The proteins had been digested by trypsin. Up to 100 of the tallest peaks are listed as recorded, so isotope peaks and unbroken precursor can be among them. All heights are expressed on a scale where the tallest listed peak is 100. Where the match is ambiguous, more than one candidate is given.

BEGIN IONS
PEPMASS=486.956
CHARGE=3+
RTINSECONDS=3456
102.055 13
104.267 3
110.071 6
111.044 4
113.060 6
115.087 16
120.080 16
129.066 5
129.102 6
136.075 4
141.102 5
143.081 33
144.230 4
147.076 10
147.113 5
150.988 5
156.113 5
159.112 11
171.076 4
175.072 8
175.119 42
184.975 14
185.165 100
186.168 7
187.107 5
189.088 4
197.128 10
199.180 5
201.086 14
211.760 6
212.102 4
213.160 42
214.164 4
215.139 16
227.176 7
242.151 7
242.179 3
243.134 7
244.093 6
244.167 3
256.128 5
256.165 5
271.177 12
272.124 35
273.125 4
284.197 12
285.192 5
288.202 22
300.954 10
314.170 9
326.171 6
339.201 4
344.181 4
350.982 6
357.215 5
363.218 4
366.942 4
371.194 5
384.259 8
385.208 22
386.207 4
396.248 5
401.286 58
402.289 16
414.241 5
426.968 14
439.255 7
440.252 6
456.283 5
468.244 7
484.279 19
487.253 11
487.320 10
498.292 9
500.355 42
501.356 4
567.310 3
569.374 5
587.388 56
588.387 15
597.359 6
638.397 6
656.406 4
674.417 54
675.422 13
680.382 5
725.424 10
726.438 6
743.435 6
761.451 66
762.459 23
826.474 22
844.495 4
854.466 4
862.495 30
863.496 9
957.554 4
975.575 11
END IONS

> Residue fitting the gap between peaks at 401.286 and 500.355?
Here the gap is 99.069, a match for valine (V) with its residue mass of 99.068.

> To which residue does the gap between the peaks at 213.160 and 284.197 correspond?
The two peaks differ by 71.037; this matches alanine (A), residue mass 71.037.

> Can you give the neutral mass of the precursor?
Using (m/z − 1.00728) × 3, the mass is 1457.846 Da.

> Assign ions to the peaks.
175.119 y1; 288.202 y2; 401.286 y3; 500.355 y4; 587.388 y5; 674.417 y6; 761.451 y7; 862.495 y8; 975.575 y9; 213.160 b2; 284.197 b3; 484.279 b5; 597.359 b6; 271.177 y2-NH3; 384.259 y3-NH3; 569.374 y5-H2O; 285.192 y5-H2O++; 656.406 y6-H2O; 743.435 y7-H2O; 844.495 y8-H2O; 854.466 b9-H2O; 185.165 a2; 456.283 a5; 115.087 internal AA-CO; 143.081 internal AA; 147.076 internal SS-CO; 159.112 internal SV-CO; 171.076 internal TS-H2O; 175.072 internal SS; 187.107 internal SV; 189.088 internal TS; 197.128 internal LT-H2O; 199.180 internal LI-CO; 201.086 internal AE; 215.139 internal LT; 227.176 internal LI; 242.151 internal VAA; 243.134 internal EL; 272.124 internal AAE; 314.170 internal AEL; 326.171 internal ELT-H2O; 344.181 internal ELT; 371.194 internal VAAE; 385.208 internal AAEL; 102.055 immonium E; 186.168 a2 isotope; 214.164 b2 isotope; 273.125 internal AAE isotope; 402.289 y3 isotope; 501.356 y4 isotope; 588.387 y5 isotope; 675.422 y6 isotope; 762.459 y7 isotope; 863.496 y8 isotope

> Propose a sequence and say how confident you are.
LVAAELTSSSVLIR
Probability: 99%
Runners-up: none found

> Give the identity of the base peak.
Ion: a2. m/z: 185.165. Corresponds to the first 2 residues (LV), charge 1+, minus CO.

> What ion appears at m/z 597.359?
Assignment for m/z 597.359: b6, i.e. the first 6 residues (LVAAEL), charge 1+.

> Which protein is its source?
Leucine-rich repeat and fibronectin type III domain-containing protein 1 (Lrfn1, Q2WF71, Mus musculus), residues 428 to 441 (other genes whose proteins hold it: 2).

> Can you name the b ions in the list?
b2, b3, b5 and b6.